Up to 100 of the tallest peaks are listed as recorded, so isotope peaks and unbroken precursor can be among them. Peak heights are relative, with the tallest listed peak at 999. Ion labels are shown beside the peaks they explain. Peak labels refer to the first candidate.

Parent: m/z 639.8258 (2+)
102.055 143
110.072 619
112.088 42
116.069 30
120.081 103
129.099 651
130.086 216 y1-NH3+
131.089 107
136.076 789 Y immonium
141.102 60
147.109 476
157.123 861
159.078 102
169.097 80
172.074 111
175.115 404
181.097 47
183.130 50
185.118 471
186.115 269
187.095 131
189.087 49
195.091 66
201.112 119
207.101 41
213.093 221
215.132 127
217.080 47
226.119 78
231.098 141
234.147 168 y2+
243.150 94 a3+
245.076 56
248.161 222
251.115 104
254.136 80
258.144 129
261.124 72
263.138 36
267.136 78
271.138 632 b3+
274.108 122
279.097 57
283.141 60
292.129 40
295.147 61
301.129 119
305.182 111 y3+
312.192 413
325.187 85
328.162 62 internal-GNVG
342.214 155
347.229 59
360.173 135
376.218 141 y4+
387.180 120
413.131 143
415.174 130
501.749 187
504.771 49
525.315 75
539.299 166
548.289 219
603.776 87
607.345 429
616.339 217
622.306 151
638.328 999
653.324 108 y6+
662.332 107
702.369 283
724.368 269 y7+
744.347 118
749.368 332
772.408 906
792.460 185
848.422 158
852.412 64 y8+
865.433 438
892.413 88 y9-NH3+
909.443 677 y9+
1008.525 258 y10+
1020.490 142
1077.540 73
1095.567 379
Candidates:
1. VGNVGQANYAASK [0.99]
Mods: none
Formula: C54H87N17O19
Calculated monoisotopic mass: 1277.6364 Da
Precursor mass error: +0.5 ppm
Share of listed intensity explained: 21%
Bonds covered: 8 of 12
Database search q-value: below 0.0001
Probable second peptide in the scan: ALSSEGKPYVTK (2+), giving y2+ 248.161, y3+ 347.229, y5+ 607.345, y7+ 792.460, y10+ 1095.567

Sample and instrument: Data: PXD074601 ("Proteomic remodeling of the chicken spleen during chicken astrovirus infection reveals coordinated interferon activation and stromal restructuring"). The specimen is from Gallus gallus. Sample conditions: strain: specific-pathogen-free White Leghorn; material: spleen; time: 4 days post-infection. Enzymatic digestion was performed using trypsin. The measurements were made on Q Exactive.